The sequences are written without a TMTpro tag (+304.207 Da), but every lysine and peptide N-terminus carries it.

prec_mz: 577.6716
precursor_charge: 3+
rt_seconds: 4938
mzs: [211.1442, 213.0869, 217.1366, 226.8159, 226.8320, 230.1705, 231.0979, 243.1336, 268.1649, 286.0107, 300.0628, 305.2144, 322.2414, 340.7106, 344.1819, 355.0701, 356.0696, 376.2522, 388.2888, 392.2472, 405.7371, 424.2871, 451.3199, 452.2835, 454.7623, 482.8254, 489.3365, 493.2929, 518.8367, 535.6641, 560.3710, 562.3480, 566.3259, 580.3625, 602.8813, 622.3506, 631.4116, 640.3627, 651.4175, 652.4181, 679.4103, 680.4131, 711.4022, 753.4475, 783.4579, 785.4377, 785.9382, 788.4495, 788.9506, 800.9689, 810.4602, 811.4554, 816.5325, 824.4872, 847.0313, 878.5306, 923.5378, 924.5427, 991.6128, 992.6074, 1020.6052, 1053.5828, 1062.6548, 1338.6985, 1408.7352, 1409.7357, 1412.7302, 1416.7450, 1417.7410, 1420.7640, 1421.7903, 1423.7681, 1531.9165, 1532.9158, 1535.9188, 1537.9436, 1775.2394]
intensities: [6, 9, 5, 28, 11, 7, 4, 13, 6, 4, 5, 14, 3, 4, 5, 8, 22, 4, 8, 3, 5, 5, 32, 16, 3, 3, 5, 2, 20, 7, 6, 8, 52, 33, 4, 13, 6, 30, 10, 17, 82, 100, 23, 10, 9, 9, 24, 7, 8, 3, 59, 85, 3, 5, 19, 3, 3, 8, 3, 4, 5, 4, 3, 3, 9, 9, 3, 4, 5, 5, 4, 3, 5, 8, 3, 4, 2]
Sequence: FTSIGPLMEK
How sure: 0.99
PTMs: only the fixed ones
Formula: C67[13C]14H133N13[15N]4O21S
Precursor mass error: -0.2 ppm
Share of listed intensity explained: 27%
Measured neutral mass: 1729.993 Da
Interpreted peaks:
451.3199  y_1
580.3625  y_2
711.4022  y_3
824.4872  y_4
452.2835  b_1
640.3627  b_3
753.4475  b_4
810.4602  b_5
1020.6052  b_7
562.3480  y_2-H2O
622.3506  b_3-H2O
424.2871  a_1
992.6074  a_7
268.1649  internal IGP
305.2144  tag ion

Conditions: Peptides were produced with trypsin as the protease. Mass spectrometer: Orbitrap Fusion Lumos.